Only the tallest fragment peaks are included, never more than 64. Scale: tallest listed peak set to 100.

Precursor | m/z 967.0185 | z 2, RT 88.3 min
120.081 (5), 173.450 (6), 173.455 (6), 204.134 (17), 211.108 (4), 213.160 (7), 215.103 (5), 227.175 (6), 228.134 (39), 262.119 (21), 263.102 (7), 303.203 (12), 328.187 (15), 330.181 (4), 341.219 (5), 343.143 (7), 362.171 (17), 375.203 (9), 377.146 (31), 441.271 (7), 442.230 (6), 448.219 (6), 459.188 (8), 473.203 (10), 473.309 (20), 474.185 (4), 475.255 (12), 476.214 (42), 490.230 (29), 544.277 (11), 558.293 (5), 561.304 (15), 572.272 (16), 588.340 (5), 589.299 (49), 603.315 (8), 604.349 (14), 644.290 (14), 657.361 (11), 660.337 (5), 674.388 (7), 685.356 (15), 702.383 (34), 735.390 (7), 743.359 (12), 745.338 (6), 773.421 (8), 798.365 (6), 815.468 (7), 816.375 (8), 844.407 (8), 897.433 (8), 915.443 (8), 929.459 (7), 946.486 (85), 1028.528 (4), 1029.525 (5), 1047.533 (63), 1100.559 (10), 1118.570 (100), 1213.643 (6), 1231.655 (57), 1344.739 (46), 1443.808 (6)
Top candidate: INFDVLIATPNMMGLVGK, confident
Modified residues: none; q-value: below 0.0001; Measured neutral mass: 1932.022 Da
Annotated peaks:
120.081 5 immonium F
173.450 6 ?
173.455 6 ?
204.134 17 y2
211.108 4 b2-NH3
213.160 7 internal VL
215.103 5 internal DV
227.175 6 internal LI
228.134 39 b2
262.119 21 internal NF
263.102 7 internal FD
303.203 12 y3
328.187 15 internal DVL
330.181 4 ?
341.219 5 ?
343.143 7 internal PNM
362.171 17 internal FDV
375.203 9 b3
377.146 31 internal NFD
441.271 7 internal DVLI
442.230 6 ?
448.219 6 ?
459.188 8 ?
473.203 10 b4-NH3
473.309 20 y5
474.185 4 internal PNMM
475.255 12 internal FDVL
476.214 42 internal NFDV
490.230 29 b4
544.277 11 ?
558.293 5 ?
561.304 15 a5
572.272 16 b5-NH3
588.340 5 ?
589.299 49 b5
603.315 8 ?
604.349 14 y6
644.290 14 internal PNMMGL
657.361 11 ?
660.337 5 ?
674.388 7 a6
685.356 15 b6-NH3
702.383 34 b6
735.390 7 y7
743.359 12 ?
745.338 6 ?
773.421 8 ?
798.365 6 ?
815.468 7 b7
816.375 8 ?
844.407 8 ?
897.433 8 ?
915.443 8 ?
929.459 7 y9-NH3
946.486 85 y9
1028.528 4 ?
1029.525 5 y10-H2O
1047.533 63 y10
1100.559 10 y11-H2O
1118.570 100 y11
1213.643 6 y12-H2O
1231.655 57 y12
1344.739 46 y13
1443.808 6 y14

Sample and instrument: Species in the dataset: Sulfurospirillum multivorans and Sulfurospirillum cavolei NBRC 109482. Digest: trypsin. MS instrument: Orbitrap Fusion | fragmentation: HCD.